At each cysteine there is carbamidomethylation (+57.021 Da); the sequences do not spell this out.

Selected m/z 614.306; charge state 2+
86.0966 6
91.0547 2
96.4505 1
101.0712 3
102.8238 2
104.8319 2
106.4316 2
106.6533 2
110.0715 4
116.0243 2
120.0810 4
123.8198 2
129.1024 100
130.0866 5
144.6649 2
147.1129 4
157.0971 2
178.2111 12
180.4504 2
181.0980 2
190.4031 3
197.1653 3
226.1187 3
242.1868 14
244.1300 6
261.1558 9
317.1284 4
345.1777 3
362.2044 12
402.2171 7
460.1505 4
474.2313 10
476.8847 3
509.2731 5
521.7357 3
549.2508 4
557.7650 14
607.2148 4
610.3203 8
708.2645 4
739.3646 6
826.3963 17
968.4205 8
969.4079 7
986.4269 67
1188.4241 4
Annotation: no assignments
Proposed sequence: no peptide assigned
Measured neutral mass: 1226.597 Da

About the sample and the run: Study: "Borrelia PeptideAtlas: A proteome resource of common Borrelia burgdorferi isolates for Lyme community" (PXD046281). The sample material stems from Borreliella burgdorferi.